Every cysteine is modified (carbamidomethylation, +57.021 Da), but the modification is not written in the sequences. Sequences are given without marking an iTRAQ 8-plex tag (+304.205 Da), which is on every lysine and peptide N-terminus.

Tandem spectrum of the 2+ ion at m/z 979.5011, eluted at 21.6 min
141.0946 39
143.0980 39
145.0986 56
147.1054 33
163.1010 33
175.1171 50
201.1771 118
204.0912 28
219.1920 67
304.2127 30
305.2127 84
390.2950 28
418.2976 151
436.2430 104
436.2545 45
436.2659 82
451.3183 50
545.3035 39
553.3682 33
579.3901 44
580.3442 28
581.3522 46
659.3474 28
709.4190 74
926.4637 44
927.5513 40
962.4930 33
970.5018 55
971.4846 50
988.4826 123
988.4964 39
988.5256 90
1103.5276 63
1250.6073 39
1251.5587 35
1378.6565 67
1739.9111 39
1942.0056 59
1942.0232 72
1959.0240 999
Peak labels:
m/z 175.1171: y1
m/z 305.2127: cleaved tag
m/z 418.2976: b1
m/z 545.3035: y4
m/z 553.3682: a2
m/z 659.3474: y5
m/z 709.4190: b3
m/z 970.5018: precursor-H2O++
m/z 988.4826: y9
Likeliest peptide: IYQFNGANSNIQER, 99%
Mods: only the fixed ones
Mass error: -4.3 ppm
Matched intensity: 20%
Residues the ladder does not order: Y2-Q3, F4-N5, G6-S9, I11-E13

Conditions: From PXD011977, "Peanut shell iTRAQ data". Sample source (organism): Arachis hypogaea. The sample: run type: fraction series; material: shell; extract: high-pH reversed-phase peptide fraction; itraq channels: mixed treatment conditions. Proteolysis: trypsin. Mass spectrometer: TripleTOF 5600.